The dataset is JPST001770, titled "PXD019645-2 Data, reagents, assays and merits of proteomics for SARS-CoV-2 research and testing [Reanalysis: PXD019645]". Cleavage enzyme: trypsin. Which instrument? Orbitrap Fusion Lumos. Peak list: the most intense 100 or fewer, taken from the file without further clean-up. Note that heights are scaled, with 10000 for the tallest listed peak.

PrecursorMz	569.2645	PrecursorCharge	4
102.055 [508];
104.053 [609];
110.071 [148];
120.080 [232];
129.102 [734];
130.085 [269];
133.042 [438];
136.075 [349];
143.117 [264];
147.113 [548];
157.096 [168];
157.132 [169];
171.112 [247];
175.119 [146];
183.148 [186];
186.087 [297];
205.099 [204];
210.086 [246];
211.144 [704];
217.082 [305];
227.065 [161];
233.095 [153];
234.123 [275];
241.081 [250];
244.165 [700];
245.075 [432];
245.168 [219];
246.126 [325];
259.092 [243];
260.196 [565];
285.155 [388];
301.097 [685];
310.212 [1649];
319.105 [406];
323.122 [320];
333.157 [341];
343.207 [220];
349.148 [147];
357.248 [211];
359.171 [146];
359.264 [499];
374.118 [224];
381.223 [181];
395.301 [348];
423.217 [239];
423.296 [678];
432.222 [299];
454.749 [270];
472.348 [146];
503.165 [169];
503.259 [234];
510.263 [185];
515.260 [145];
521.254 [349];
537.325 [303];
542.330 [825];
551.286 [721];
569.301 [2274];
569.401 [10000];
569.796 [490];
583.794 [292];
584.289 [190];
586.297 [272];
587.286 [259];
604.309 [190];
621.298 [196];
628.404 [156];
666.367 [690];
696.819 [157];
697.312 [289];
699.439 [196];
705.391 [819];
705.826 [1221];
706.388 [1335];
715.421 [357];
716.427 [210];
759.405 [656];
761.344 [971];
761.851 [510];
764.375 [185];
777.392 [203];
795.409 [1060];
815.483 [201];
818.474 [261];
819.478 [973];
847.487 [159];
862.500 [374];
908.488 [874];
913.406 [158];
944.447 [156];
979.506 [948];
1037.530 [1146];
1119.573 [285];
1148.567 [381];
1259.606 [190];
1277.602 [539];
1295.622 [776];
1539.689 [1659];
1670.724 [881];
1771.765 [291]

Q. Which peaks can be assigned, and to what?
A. E immonium 102.055, M immonium 104.053, H immonium 110.071, F immonium 120.080, y1-H2O 129.102, y1-NH3 130.085, a2 143.117, y1 147.113, b2 171.112, int(AN) 186.087, int(TM-CO) 205.099, int(ED-CO) 217.082, int(ED-H2O) 227.065, int(TM) 233.095, int(EE-H2O) 241.081, int(ED) 245.075, int(EE) 259.092, b3 285.155, int(ANF) 333.157, int(EDE) 374.118, y3 381.223, b4 432.222, y7^2+ 454.749, b5 503.259, y8-H2O^2+ 510.263, y4 537.325, y9^2+ 583.794, b6-H2O 586.297, b6-NH3 587.286, b6 604.309, y5 666.367, y11-H2O^2+ 696.819, y11-NH3^2+ 697.312, y11^2+ 705.826, y12-H2O^2+ 761.344, y12-H2O^2+ isotope 761.851, y6-H2O 777.392, y6 795.409, y7 908.488, y15-NH3^2+ 913.406, y8 1037.530, y9-H2O 1148.567, y10-H2O 1277.602, y10 1295.622, y12 1539.689, y13 1670.724, y14 1771.765

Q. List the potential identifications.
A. VANFATMEDEEELEERPHK - very strong, 98%

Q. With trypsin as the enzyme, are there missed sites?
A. No, none.